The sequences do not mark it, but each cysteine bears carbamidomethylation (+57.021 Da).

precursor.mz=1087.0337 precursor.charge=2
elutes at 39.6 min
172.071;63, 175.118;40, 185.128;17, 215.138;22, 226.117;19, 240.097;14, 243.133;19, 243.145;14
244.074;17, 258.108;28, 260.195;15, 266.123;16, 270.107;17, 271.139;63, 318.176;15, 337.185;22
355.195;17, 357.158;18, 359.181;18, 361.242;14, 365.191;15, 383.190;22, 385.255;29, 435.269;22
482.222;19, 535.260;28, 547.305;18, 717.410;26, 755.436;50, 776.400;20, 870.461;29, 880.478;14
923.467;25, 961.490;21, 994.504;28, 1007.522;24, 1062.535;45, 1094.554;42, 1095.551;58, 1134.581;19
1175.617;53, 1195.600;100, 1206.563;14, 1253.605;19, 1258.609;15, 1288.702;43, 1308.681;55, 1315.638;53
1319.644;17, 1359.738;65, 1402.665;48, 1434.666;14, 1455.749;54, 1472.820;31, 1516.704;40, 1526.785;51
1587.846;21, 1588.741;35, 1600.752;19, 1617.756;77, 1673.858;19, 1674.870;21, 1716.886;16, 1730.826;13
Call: ELEQFAFITSHDLQEPLR
Certainty: 90%
Runners-up: none found
Chemical formula: C98H149N25O31
Mass error: -14.9 ppm
Explained intensity: 30%
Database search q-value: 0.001
Protein's organism: Flavobacterium johnsoniae
Order not fixed by the main ion series: E1-L2, E3-Q4, L13-E15, P16-L17
Assignments:
175.118 → y(1)
215.138 → a(2)
243.133 → b(2)
385.255 → y(3)
482.222 → b(4)-H2O
755.436 → y(6)
870.461 → y(7)
1007.522 → y(8)
1094.554 → y(9)
1195.600 → y(10)
1308.681 → y(11)
1455.749 → y(12)
1526.785 → y(13)
1673.858 → y(14)
1674.870 → y(14)+i

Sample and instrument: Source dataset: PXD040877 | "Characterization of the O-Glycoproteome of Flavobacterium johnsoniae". Organism(s): Flavobacterium johnsoniae UW101. Conditions of this sample: strain: UW101; material: soluble fraction; extract: SDS-PAGE gel bands, trypsin digest. The protease here was trypsin. These spectra were measured on Orbitrap Fusion Lumos.